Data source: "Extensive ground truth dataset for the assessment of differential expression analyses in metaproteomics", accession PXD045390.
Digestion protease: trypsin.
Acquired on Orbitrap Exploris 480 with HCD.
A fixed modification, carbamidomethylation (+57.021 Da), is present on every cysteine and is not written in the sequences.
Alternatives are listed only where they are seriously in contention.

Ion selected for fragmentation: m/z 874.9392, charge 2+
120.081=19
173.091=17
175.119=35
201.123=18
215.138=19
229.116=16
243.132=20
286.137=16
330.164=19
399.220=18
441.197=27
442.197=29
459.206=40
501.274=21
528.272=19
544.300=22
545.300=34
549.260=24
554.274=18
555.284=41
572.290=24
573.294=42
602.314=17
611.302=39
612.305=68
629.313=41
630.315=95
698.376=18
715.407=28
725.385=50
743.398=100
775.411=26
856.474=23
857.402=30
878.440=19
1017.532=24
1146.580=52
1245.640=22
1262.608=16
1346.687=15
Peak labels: b2 at 173.091, y1 at 175.119, y7 at 775.411, y9 at 1017.532, y10 at 1146.580, y11 at 1245.640, y12 at 1346.687
Suggested sequence: TAETTVEELAELMVGR
Probability correct: 90%
Modifications: none; Chemical formula: C73H125N19O28S; Share of listed intensity explained: 16%; Backbone bonds with an ion: 7 of 15; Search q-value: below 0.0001; Observed mass: 1747.864 Da; Order taken from the database: T1-A2, E3-T4, E8-L9, A10-G15